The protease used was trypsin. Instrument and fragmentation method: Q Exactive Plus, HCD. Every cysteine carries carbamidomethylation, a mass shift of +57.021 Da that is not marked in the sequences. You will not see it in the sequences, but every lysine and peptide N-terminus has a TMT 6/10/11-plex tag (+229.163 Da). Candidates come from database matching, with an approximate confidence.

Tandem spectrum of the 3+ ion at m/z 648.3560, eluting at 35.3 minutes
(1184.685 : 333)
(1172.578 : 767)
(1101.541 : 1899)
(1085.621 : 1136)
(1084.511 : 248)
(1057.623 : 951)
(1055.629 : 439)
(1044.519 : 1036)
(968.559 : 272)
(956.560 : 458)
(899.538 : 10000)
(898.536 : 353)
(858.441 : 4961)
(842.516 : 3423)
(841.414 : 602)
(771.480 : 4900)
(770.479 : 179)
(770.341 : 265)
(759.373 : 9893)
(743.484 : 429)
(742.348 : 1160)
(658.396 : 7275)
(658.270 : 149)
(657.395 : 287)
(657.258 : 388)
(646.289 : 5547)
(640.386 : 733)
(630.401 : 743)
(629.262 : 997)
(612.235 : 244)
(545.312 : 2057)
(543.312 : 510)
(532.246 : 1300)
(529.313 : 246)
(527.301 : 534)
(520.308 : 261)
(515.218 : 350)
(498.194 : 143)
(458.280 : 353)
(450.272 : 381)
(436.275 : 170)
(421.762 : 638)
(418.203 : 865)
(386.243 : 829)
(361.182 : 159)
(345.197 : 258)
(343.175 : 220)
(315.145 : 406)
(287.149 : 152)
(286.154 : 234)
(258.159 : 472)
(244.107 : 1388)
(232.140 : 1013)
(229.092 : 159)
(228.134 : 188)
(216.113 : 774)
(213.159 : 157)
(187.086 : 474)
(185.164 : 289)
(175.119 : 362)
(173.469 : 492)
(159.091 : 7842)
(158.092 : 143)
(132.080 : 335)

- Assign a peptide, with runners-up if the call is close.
  #1 DLSLLAGWVLNNGEGR [firm, 99%]

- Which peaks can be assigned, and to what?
  158.092 y(1)-17, 159.091 imm W, 175.119 y(1), 185.164 int. VL-28, 213.159 int. VL, 216.113 int. GW-28, 228.134 int. LN, 229.092 int. NN, 232.140 y(2), 244.107 int. GW, 258.159 int. WV-28, 286.154 int. WV, 315.145 int. AGW, 343.175 y(3)-18, 345.197 b(1), 361.182 y(3), 418.203 y(4), 458.280 b(2), 515.218 y(5)-17, 527.301 b(3)-18, 532.246 y(5), 545.312 b(3), 629.262 y(6)-17, 630.401 a(4), 640.386 b(4)-18, 646.289 y(6), 658.396 b(4), 742.348 y(7)-17, 743.484 a(5), 759.373 y(7), 771.480 b(5), 841.414 y(8)-17, 842.516 b(6), 858.441 y(8), 899.538 b(7), 1044.519 y(9), 1057.623 a(8), 1084.511 y(10)-17, 1085.621 b(8), 1101.541 y(10), 1172.578 y(11), 1184.685 b(9)

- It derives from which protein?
  Amidohydrolase-related domain-containing protein (CTHT_0019320, G0S318, Chaetomium thermophilum), residues 910 to 925.